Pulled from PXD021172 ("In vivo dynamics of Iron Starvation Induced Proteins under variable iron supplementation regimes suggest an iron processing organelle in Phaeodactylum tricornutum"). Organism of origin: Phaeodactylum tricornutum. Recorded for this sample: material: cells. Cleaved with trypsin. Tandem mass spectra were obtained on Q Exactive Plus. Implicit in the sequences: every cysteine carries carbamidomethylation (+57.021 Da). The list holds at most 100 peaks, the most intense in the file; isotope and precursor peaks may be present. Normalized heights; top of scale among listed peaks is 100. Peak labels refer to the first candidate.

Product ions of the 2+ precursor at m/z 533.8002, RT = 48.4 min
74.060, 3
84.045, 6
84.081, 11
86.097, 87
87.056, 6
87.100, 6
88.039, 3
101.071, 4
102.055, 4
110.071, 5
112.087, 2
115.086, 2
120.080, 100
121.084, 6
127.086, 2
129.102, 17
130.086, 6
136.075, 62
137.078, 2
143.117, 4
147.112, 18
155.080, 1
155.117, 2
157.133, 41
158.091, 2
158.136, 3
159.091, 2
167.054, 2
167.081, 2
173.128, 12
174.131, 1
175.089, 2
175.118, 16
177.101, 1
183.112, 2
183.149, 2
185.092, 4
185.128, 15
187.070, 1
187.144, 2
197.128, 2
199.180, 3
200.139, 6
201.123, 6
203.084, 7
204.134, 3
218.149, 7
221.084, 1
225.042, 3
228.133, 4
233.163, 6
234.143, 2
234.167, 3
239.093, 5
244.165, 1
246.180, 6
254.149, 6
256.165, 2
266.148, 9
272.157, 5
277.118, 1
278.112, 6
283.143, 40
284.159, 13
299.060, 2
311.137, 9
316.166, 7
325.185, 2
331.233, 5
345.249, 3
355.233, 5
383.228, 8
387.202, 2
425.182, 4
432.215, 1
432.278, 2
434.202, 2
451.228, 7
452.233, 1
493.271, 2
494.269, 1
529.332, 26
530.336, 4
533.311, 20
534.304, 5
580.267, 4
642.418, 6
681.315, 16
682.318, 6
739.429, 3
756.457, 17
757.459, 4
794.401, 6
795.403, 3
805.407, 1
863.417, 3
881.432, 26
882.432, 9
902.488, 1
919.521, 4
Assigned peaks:
mz,ion
147.112,y1
246.180,y2
345.249,y3
432.278,y4
529.332,y5
642.418,y6
756.457,y7
919.521,y8
311.137,b2
425.182,b3
129.102,y1-H2O
130.086,y1-NH3
256.165,y5-H2O 2+
739.429,y7-NH3
283.143,a2
167.081,internal PS-H2O
185.092,internal PS
200.139,internal NL-CO
228.133,internal NL
266.148,internal PSV-H2O
278.112,internal YN
284.159,internal PSV
325.185,internal NLP
383.228,internal PSVV
84.081,imm. K-NH3
86.097,imm. L/I
87.056,imm. N
120.080,imm. F
136.075,imm. Y
87.100,imm. L/I 13C
121.084,imm. F 13C
137.078,imm. Y 13C
530.336,y5 13C
757.459,y7 13C
Hits: {"FYNLPSVVK": "99%"}
Formula: C52H79N11O13
Monoisotopic mass: 1065.5859 Da
Precursor mass error: -0.0 ppm
Backbone bonds with an ion: 8 of 8
Species: Phaeodactylum tricornutum
Measured neutral mass: 1065.586 Da
Order not shown by the fragments: none